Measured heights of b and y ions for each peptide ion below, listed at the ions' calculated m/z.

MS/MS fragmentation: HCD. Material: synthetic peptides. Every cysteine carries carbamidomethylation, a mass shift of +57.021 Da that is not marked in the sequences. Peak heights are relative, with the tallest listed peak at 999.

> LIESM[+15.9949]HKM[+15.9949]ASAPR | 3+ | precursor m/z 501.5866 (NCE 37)
-----
175.119		208 "y1"
227.175		541 "b2"
272.172		395 "y2"
343.209		312 "y3"
356.218		21 "b3"
388.708		125 "y7^2"
430.241		479 "y4"
457.237		853 "y8^2"
501.278		999 "y5"
530.755		146 "y9^2"
574.271		520 "y10^2"
590.285		42 "b5"
638.792		728 "y11^2"
648.313		749 "y6"
695.334		187 "y12^2"
776.408		479 "y7"
913.467		187 "y8"
-----

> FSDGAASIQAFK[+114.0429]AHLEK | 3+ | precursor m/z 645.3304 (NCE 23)
-----
147.113		60 "y1"
235.108		310 "b2"
276.155		20 "y2"
350.135		70 "b3"
389.239		10 "y3"
407.156		20 "b4"
478.193		50 "b5"
493.775		10 "y7^2"
526.298		30 "y4"
529.293		40 "y8^2"
549.230		20 "b6"
593.322		20 "y9^2"
597.336		50 "y5"
649.864		40 "y10^2"
693.380		110 "y11^2"
728.899		340 "y12^2"
764.418		120 "y13^2"
792.928		330 "y14^2"
839.473		20 "y6"
850.442		999 "y15^2"
893.958		529 "y16^2"
894.439		519 "b16^2"
986.542		40 "y7"
1057.579		50 "y8"
1185.637		30 "y9"
-----

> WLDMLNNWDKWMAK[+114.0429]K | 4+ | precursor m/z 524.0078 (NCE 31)
-----
147.113		370 "y1"
300.171		310 "b2"
389.207		60 "y5^2"
389.251		310 "y2"
415.198		719 "b3"
453.255		150 "y6^2"
460.288		999 "y3"
510.768		569 "y7^2"
546.238		300 "b4"
591.328		709 "y4"
603.808		799 "y8^2"
659.322		180 "b5"
660.830		889 "y9^2"
717.851		979 "y10^2"
774.393		529 "y11^2"
777.408		539 "y5"
839.913		160 "y12^2"
905.503		130 "y6"
1020.530		140 "y7"
-----

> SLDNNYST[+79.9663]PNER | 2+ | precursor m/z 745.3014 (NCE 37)
-----
175.119		180 "y1"
201.123		190 "b2"
304.162		50 "y2"
316.150		80 "b3"
392.155		20 "y6^2"
418.204		30 "y3"
430.193		30 "b4"
515.257		999 "y4"
544.236		30 "b5"
696.271		10 "y5"
707.299		20 "b6"
783.303		90 "y6"
946.367		70 "y7"
1060.410		20 "y8"
1289.479		10 "y10"
-----

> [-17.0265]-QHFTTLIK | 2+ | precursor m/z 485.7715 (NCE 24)
-----
147.113		440 "y1"
249.098		999 "b2"
260.197		150 "y2"
373.281		60 "y3"
396.167		300 "b3"
430.255		40 "y7^2"
474.329		170 "y4"
497.214		130 "b4"
575.376		350 "y5"
598.262		70 "b5"
711.346		100 "b6"
722.445		420 "y6"
824.430		60 "b7"
-----

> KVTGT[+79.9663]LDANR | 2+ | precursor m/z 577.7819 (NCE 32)
-----
175.119		219 "y1"
228.171		439 "b2"
289.162		49 "y2"
329.218		122 "b3"
360.199		731 "y3"
386.240		98 "b4"
464.200		49 "y8^2"
475.226		366 "y4"
513.734		49 "y9^2"
567.254		24 "b5"
588.310		658 "y5"
795.365		122 "b7"
826.345		634 "y7"
927.393		999 "y8"
1026.462		268 "y9"
-----

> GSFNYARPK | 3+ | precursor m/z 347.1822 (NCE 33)
-----
145.061		250 "b2"
147.113		400 "y1"
244.166		280 "y2"
317.687		180 "y5^2"
374.709		90 "y6^2"
400.267		350 "y3"
471.304		999 "y4"
634.367		919 "y5"
748.410		599 "y6"
-----

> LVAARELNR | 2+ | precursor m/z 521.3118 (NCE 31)
-----
175.119		999 "y1"
213.160		624 "b2"
284.197		166 "b3"
289.162		83 "y2"
355.234		55 "b4"
379.717		55 "y6^2"
402.246		375 "y3"
415.236		166 "y7^2"
511.335		97 "b5"
531.289		250 "y4"
640.378		194 "b6"
829.464		69 "y7"
867.505		569 "b8"
-----

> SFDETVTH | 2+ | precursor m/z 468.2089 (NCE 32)
-----
156.077		833 "y1"
235.108		333 "b2"
257.124		999 "y2"
350.135		133 "b3"
356.193		166 "y3"
457.241		233 "y4"
586.283		233 "y5"
701.310		866 "y6"
-----

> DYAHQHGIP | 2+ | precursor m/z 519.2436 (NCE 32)
-----
116.071		689 "y1"
229.155		30 "y2"
279.098		80 "b2"
350.135		20 "b3"
376.659		150 "b6^2"
405.170		999 "b7^2"
461.712		160 "b8^2"
487.194		50 "b4"
615.252		90 "b5"
688.353		10 "y6"
752.311		50 "b6"
759.390		20 "y7"
809.333		360 "b7"
922.417		170 "b8"
-----